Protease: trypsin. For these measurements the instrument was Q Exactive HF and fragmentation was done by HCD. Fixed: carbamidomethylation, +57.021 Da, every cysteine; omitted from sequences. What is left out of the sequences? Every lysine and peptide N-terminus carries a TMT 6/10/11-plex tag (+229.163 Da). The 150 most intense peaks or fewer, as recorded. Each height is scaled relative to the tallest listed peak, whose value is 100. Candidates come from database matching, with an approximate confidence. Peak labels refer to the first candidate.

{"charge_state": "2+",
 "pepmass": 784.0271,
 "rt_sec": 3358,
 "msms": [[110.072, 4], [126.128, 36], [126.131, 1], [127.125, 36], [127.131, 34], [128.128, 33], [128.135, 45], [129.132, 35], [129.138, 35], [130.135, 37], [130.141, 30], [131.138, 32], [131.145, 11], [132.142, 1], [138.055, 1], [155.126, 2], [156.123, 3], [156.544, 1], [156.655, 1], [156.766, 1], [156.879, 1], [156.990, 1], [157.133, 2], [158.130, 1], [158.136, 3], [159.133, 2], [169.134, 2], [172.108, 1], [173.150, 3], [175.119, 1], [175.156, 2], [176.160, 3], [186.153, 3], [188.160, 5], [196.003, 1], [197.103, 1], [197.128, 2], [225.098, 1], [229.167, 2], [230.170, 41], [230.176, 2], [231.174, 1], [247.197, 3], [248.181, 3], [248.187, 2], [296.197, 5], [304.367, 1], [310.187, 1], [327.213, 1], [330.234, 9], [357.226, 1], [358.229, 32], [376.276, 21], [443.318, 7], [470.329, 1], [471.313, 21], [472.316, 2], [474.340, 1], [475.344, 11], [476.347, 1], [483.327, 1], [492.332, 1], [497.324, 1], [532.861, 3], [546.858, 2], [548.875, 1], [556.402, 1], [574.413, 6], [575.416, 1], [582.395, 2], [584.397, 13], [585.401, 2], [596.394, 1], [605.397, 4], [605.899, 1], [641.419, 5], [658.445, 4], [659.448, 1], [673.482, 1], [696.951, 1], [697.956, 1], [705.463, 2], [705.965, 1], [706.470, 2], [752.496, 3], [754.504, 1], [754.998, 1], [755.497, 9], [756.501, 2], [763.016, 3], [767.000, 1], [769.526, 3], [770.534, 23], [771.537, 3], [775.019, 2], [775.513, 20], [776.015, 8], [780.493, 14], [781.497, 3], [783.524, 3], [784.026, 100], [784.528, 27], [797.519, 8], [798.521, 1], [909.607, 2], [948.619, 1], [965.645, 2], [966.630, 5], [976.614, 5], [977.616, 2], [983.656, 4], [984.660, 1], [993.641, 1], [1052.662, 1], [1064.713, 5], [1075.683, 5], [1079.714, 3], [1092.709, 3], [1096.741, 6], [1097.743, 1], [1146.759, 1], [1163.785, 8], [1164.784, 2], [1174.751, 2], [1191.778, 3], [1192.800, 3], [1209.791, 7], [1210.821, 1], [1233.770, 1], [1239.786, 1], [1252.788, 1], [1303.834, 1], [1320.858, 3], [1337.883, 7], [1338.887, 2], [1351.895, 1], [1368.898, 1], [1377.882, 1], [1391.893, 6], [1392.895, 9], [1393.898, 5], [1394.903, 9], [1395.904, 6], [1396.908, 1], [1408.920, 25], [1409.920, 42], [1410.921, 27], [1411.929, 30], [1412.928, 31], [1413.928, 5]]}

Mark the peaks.
376.276 y1+; 475.344 y2+; 574.413 y3+; 673.482 y4+; 770.534 y5+; 983.656 y7+; 492.332 y7++; 1096.741 y8+; 548.875 y8++; 358.229 b1+; 471.313 b2+; 584.397 b3+; 641.419 b4+; 797.519 b5+; 993.641 b7+; 497.324 b7++; 1092.709 b8+; 546.858 b8++; 1191.778 b9+; 596.394 b9++; 909.607 y6-NH3+; 966.630 y7-NH3+; 1079.714 y8-NH3+; 1192.800 y9-NH3+; 780.493 b5-NH3+; 976.614 b7-NH3+; 1075.683 b8-NH3+; 1174.751 b9-NH3+; 330.234 a1+; 443.318 a2+; 556.402 a3+; 769.526 a5+; 965.645 a7+; 1064.713 a8+; 1163.785 a9+; 775.019 prec-H2O++; 775.513 prec-NH3++; 784.026 prec++; 169.134 internal PV-CO; 197.128 internal PV; 296.197 internal PVV; 327.213 internal IGR; 230.170 tag ion; 126.128 reporter; 126.131 reporter; 127.125 reporter; 127.131 reporter; 128.128 reporter; 128.135 reporter; 129.132 reporter; 129.138 reporter; 130.135 reporter; 130.141 reporter; 131.138 reporter; 131.145 reporter; 132.142 reporter isotope; 231.174 tag ion isotope; 472.316 b2+ isotope; 476.347 y2+ isotope; 575.416 y3+ isotope; 585.401 b3+ isotope; 771.537 y5+ isotope; 776.015 prec-NH3++ isotope; 781.497 b5-NH3+ isotope; 784.528 prec++ isotope; 798.521 b5+ isotope; 977.616 b7-NH3+ isotope; 984.660 y7+ isotope; 1097.743 y8+ isotope; 1164.784 a9+ isotope

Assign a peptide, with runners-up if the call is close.
QIIGRPVVVK, 0.99

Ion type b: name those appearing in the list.
b1, b2, b3, b4, b5, b7, b8 and b9.

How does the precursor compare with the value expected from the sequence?
m/z calculated: 784.0266. Resulting error: +0.6 ppm.